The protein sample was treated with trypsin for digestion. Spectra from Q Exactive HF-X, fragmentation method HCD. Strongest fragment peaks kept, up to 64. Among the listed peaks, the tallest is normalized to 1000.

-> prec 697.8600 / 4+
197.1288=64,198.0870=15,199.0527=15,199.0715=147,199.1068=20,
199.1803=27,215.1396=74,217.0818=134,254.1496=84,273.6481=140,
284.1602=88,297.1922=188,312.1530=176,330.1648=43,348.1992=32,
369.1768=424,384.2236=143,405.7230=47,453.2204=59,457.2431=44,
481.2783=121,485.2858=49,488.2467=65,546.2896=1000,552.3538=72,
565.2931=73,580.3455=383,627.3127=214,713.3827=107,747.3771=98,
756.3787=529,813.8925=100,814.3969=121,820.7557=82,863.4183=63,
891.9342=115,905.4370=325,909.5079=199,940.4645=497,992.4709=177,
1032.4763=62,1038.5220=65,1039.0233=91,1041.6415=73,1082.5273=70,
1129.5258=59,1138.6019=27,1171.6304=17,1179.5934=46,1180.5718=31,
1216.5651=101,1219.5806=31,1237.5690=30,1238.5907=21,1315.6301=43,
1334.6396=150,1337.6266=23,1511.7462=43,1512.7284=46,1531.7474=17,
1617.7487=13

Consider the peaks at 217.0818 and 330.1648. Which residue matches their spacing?
The residue matching the gap of 113.0830 is leucine or isoleucine (L/I), residue mass 113.0841.

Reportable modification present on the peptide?
Modifications to report: none.

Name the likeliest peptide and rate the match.
ESIPAKSPVPGVDPVVSHSPFDPHHR - confident

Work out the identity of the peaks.
* 197.1288 = int PV
* 199.0715 = b2-18
* 217.0818 = b2
* 254.1496 = int VPG
* 273.6481 = y4^2
* 284.1602 = int SPV
* 297.1922 = int PAK
* 312.1530 = b3-18
* 330.1648 = b3
* 369.1768 = int PGVD
* 384.2236 = int PAKS
* 405.7230 = b8^2
* 453.2204 = y7^2
* 481.2783 = int PAKSP
* 546.2896 = y4
* 580.3455 = int PAKSPV
* 627.3127 = y17^3
* 713.3827 = b7
* 747.3771 = y13-18^2
* 756.3787 = y13^2
* 813.8925 = y14^2
* 814.3969 = y14^2 13C
* 863.4183 = y15^2
* 891.9342 = y16^2
* 905.4370 = y7
* 909.5079 = b9
* 940.4645 = y17^2
* 992.4709 = y8
* 1038.5220 = y19^2
* 1039.0233 = y19^2 13C
* 1129.5258 = y9
* 1216.5651 = y10
* 1315.6301 = y11
* 1511.7462 = y13

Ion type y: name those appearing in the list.
y4, y7, y8, y9, y10, y11, y13, y14, y15, y16, y17 and y19.

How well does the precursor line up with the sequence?
By calculation the m/z is 697.8596, which means an error of +0.6 ppm.

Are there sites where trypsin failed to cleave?
After K6; 1 in total.

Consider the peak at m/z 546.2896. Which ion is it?
Assignment for m/z 546.2896: y4, i.e. the last 4 residues (PHHR), charge 1+.